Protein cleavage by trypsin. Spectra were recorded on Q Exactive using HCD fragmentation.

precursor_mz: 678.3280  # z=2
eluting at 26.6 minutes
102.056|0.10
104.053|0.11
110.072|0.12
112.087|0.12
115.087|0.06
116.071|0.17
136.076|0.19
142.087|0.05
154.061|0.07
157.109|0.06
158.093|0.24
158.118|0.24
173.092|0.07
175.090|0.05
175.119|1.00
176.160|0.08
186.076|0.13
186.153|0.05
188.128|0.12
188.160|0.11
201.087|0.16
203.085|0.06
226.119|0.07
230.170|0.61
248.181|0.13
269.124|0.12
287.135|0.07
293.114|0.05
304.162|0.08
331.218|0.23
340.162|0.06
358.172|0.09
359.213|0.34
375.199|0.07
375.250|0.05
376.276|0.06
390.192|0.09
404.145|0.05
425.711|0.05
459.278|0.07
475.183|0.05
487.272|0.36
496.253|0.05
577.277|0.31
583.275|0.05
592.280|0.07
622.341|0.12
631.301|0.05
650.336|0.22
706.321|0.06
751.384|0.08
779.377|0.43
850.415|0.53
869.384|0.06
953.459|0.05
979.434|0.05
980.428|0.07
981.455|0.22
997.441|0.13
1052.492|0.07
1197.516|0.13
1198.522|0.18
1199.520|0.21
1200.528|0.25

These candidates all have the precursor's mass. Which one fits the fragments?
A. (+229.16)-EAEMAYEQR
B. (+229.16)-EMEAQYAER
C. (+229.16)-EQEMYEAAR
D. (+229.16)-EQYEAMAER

Best fit: D
How many b and y ions match? 3 for A, 7 for B, 5 for C and 14 for D.

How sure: 0.99
Peak labels: y1 = 175.119 | y2 = 304.162 | y3 = 375.199 | y5 = 577.277 | y6 = 706.321 | y7 = 869.384 | y8 = 997.441 | b1 = 359.213 | b2 = 487.272 | b3 = 650.336 | b4 = 779.377 | b5 = 850.415 | b6 = 981.455 | b7 = 1052.492 | y1-H2O = 157.109 | y1-NH3 = 158.093 | y2-NH3 = 287.135 | y3-NH3 = 358.172 | y8-H2O = 979.434 | a1 = 331.218 | a2 = 459.278 | a3 = 622.341 | a4 = 751.384 | a6 = 953.459 | int(EA-CO) = 173.092 | int(AM-CO) = 175.090 | int(EA) = 201.087 | int(AM) = 203.085 | int(YE) = 293.114 | immonium E = 102.056 | immonium M = 104.053 | immonium R-NH3 = 112.087 | immonium Y = 136.076 | cleaved tag = 230.170